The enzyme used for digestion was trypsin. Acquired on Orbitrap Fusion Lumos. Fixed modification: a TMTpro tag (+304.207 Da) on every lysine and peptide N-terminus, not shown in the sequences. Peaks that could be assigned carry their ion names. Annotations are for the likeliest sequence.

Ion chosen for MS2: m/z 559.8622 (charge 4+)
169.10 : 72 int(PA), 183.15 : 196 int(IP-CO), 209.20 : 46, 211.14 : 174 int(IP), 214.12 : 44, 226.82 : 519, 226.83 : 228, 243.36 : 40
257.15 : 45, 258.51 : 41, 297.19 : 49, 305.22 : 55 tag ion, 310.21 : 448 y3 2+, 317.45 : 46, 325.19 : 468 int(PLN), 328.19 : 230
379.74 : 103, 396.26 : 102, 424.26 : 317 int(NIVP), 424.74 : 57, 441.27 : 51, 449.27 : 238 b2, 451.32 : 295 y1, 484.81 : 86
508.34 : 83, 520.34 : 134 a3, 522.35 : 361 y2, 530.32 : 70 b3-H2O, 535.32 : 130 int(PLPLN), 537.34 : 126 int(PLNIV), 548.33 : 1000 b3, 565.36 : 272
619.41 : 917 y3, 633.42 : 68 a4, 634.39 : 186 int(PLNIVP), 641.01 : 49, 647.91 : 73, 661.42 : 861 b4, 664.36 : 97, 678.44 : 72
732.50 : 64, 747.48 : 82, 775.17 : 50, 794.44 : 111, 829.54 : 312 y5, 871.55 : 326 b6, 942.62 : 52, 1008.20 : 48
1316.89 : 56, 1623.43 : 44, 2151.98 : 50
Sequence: GSVIPLPLNIVPLPAK (prob. 0.55); or GSVIPLPLNVIPLPAK (prob. 0.30)
More than one peptide fits the precursor and some of the fragments.
Neutral mass: 2235.420 Da